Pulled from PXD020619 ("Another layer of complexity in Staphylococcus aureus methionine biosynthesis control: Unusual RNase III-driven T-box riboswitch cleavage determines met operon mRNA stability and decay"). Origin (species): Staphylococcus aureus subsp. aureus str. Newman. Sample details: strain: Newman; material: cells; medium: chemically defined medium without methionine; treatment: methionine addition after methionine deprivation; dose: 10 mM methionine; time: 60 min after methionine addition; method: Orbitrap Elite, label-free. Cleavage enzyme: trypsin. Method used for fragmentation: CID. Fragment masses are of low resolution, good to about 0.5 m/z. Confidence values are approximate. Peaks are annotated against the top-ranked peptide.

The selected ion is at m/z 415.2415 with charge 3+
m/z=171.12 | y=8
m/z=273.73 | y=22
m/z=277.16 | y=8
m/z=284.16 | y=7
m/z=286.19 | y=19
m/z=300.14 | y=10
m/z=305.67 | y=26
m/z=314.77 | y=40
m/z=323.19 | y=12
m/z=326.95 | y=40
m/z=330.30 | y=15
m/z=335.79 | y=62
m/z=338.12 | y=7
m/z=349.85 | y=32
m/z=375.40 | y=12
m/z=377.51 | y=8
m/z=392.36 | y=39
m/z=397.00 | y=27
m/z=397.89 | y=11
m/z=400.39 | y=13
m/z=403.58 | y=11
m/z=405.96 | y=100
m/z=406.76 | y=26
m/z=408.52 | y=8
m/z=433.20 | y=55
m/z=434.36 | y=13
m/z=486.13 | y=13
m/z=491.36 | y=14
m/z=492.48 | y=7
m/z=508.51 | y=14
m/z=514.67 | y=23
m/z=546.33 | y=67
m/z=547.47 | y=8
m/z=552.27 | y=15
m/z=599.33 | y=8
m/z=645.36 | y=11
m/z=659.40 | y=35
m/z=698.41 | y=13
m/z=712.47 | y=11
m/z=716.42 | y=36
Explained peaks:
y5	433.20
y6	546.33
y6^2	273.73
y7	645.36
y7^2	323.19
b4	486.13
b5	599.33
b5^2	300.14
b6	698.41
b6^2	349.85
y5+i	434.36
y6+i	547.47
Leading candidate: M[+15.9949]KD[-18.0106]ILVIGATGK (confidence 0.85)
Monoisotopic mass: 1242.7006 Da
Bond coverage: 4 of 11
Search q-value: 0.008
Protein: NmrA-like domain-containing protein (NWMN_2475, A0A0H3KAP5)
Observed mass: 1242.703 Da
Order not shown by the fragments: M1-I4, G8-K12